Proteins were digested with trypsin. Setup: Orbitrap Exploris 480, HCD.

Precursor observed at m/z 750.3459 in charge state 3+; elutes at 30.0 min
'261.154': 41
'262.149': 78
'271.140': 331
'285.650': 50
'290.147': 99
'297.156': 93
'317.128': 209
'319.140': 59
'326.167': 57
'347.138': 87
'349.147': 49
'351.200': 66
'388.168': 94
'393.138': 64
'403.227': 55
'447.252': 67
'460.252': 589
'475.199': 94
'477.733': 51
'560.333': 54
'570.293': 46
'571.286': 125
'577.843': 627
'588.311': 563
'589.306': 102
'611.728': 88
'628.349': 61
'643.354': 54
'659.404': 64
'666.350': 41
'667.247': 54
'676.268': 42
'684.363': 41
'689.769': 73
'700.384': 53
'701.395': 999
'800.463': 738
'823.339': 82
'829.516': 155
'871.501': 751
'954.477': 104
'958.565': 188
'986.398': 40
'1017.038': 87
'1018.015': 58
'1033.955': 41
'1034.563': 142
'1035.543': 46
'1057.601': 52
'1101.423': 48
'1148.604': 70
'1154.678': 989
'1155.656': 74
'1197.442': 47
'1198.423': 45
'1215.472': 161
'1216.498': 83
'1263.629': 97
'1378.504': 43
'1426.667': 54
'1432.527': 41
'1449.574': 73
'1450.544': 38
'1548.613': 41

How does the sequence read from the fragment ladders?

The precursor has m/z 750.3459 and charge 3+, which gives a neutral mass of 2248.016 Da.

y series, C-terminal residue first, counted from water plus a proton (19.018):
y2 290.147: +271.129 = maybe D + R; order not shown
y3 403.227: +113.080 = L/I
y4 460.252: +57.025 = G
y5 588.311: +128.059 = Q
y6 701.395: +113.084 = L/I
y7 800.463: +99.068 = V
y8 871.501: +71.038 = A
y9 1034.563: +163.062 = Y
y10 1148.604: +114.041 = N
y11 1263.629: +115.025 = D
The whole peptide (MH+) lies 985.39 above the last y ion, matching unidentified residues

Reading from the N-terminal end, the b series starts at a proton (1.007):
b(n) 317.128: +316.121 = maybe C(+57.02) + R; order not shown
b(n) 388.168: +71.040 = A
b(n) 475.199: +87.031 = S
b(n) 676.268: +201.069 = maybe N + S; order not shown
b(n) 823.339: +147.071 = F
b(n) 986.398: +163.059 = Y
b(n) 1101.423: +115.025 = D
b(n) 1215.472: +114.049 = N
b(n) 1449.574: +234.102 = maybe A + Y, or F + S, or H + P; order not shown

These steps get as far as <316.121>AS<201.069>FYDNYAVLQGL<271.129>, leaving the gaps open. I and L are not distinguished.

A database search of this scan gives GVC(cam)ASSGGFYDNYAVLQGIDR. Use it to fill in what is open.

- GVC(cam): calculated 316.121, observed 316.121
- SGG: calculated 201.075, observed 201.069
- DR: calculated 271.128, observed 271.129
Its calculated mass is 2248.022 Da, and the precursor gives 2248.016.

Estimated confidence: firm
Peak labels: 701.395 (y6), 871.501 (y8), 800.463 (y7), 460.252 (y4), 588.311 (y5), 317.128 (b3), 1215.472 (b12), 1034.563 (y9), 571.286 (y5-NH3), 290.147 (y2), 1263.629 (y11), 475.199 (b5), 388.168 (b4), 823.339 (b9), 1449.574 (b14), 1148.604 (y10), 351.200 (y6++), 393.138 (int(YDN)), 403.227 (y3), 285.650 (y5-H2O++), 1101.423 (b11), 570.293 (y5-H2O), 676.268 (b8), 684.363 (y6-NH3), 1432.527 (b14-NH3), 986.398 (b10)